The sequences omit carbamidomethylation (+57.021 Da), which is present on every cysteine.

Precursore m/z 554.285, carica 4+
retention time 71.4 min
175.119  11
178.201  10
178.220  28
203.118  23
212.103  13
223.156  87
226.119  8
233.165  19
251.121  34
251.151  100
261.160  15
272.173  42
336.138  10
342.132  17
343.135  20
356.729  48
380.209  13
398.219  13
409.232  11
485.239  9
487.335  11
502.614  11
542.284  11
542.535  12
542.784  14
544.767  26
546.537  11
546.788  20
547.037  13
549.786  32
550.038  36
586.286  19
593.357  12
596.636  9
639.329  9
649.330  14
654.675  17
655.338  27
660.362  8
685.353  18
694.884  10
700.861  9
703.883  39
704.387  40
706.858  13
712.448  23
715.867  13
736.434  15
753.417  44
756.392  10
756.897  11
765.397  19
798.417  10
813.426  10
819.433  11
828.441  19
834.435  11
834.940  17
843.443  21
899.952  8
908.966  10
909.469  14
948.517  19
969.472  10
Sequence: HLFMGVVSLRSPSGEALHPR + an aluminium ion in place of three protons (+23.958 Da) (site open) (confidence 0.90)
Neutral mass: 2213.111 Da
Peaks accounted for: 175.12: y1; 223.16: a2; 233.17: int LF-CO; 251.15: b2; 261.16: int LF; 272.17: y2; 336.14: int FMG; 380.21: b3-H2O; 398.22: b3; 409.23: y3; 485.24: y9-H2O++; 549.79: precursor-H2O++++; 550.04: precursor-NH3++++; 586.29: b5; 593.36: y5; 655.34: y18+++; 685.35: b6; 706.86: y13-H2O++; 715.87: y13++; 756.39: y14-H2O++; 756.90: y14-NH3++; 765.40: y14++; 834.44: y16-H2O++; 834.94: y16-NH3++; 843.44: y16++; 899.95: y17-H2O++; 908.97: y17++; 909.47: y17++ 13C; 969.47: y9-H2O

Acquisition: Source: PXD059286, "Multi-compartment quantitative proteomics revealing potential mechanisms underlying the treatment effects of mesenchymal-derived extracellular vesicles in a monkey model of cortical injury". The origin of the sample is Macaca mulatta. Sample conditions: material: depleted plasma; health: cortical injury of primary motor cortex; time: 14 days after injury (before second infusion). Digest: trypsin. Fragmentation was carried out by HCD, with Orbitrap Fusion Lumos as the instrument.